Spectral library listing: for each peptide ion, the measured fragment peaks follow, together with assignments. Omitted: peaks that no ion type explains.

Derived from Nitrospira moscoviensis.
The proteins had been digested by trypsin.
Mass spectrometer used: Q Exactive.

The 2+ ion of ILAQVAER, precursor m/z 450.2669
72.081 26 immonium V
84.045 3 immonium E-H2O
86.097 100 immonium L/I
101.071 9 immonium Q
112.087 3 immonium R-NH3
143.118 6 VA-CO internal
157.134 3 LA-CO internal
158.091 2 y1-NH3
171.112 3 VA internal
175.118 20 y1
185.128 4 LA internal
199.180 34 a2
200.102 7 AQ internal
227.174 15 b2
228.133 3 QV internal
287.136 2 y2-NH3
292.661 3 y5-H2O²⁺
375.198 8 y3
474.263 10 y4
585.290 4 y5-NH3
602.325 6 y5
655.351 3 y6-H2O
673.360 35 y6
786.437 6 y7
Posterior probability: 99%

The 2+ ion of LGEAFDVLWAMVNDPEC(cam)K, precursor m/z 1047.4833
159.091 7 immonium W
171.112 12 b2
187.071 6 GE internal
201.086 10 EA internal
213.158 5 VL internal
219.111 4 AF internal
227.102 8 PE internal
258.106 21 GEA internal
289.130 5 y2-H2O
300.151 11 b3
307.142 34 y2
328.185 4 DVL internal
334.137 9 AFD internal
362.170 5 FDV internal
371.192 11 b4
387.130 11 PEC(cam) internal
418.172 5 y3-H2O
433.205 4 AFDV internal
515.220 6 y4-H2O
533.237 100 y4
615.279 5 b6-H2O
633.282 6 b6
648.261 10 y5
704.356 4 a7
732.350 6 b7
745.284 4 y6-NH3
762.307 15 y6
861.363 10 y7
992.412 14 y8
1063.451 17 y9
1249.527 16 y10
1362.614 12 y11
Posterior probability: 99%